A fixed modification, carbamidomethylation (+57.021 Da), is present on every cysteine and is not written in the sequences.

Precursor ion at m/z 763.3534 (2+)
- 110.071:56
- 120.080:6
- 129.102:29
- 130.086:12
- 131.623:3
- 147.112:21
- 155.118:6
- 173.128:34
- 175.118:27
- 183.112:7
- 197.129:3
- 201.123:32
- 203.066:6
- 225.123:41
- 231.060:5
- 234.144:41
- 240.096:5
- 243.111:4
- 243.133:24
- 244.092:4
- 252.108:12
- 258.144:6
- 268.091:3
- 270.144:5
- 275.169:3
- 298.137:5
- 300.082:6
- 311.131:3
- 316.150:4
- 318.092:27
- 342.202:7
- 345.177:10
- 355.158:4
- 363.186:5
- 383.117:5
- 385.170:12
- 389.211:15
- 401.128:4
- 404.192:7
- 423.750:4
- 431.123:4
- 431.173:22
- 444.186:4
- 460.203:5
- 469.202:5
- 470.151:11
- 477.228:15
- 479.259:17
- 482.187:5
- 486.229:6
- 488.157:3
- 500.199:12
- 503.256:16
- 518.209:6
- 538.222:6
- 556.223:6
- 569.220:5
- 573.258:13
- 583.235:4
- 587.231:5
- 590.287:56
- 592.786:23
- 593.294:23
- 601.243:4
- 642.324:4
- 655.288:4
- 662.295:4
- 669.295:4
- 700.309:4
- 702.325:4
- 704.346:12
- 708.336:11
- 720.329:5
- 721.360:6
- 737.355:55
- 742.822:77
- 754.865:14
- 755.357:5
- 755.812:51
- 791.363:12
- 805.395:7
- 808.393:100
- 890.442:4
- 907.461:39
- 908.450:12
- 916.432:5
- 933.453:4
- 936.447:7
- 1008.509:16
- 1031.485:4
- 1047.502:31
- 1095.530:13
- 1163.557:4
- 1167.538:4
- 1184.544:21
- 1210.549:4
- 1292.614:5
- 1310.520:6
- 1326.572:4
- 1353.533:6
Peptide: LSDDSTVAFSNNQK 90%
Mods: none; Calculated monoisotopic mass: 1524.7056 Da; Matched intensity: 44%; Bond coverage: 12 of 13; Protein: Large ribosomal subunit protein mL46 (MRPL17, P36528); Position in protein: 116-129; Precursor neutral mass: 1524.692 Da; Stretches of unproven order: L1-S2
Assignments:
120.080 immonium F
129.102 y1-H2O+
130.086 y1-NH3+
147.112 y1+
173.128 a2+
183.112 b2-H2O+
201.123 b2+
258.144 y2-NH3+
275.169 y2+
298.137 b3-H2O+
300.082 int SDD-H2O
316.150 b3+
318.092 int SDD
389.211 y3+
431.173 b4+
444.186 int SNNQ
486.229 y4-NH3+
500.199 b5-H2O+
503.256 y4+
518.209 b5+
573.258 y5-NH3+
590.287 y5+
601.243 b6-H2O+
700.309 b7-H2O+
720.329 y6-NH3+
737.355 y6+
791.363 y7-NH3+
808.393 y7+
890.442 y8-NH3+
907.461 y8+
1008.509 y9+
1095.530 y10+

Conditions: The sample was sourced from Saccharomyces cerevisiae. The enzyme used for digestion was trypsin. Spectra from Q Exactive, fragmentation method HCD.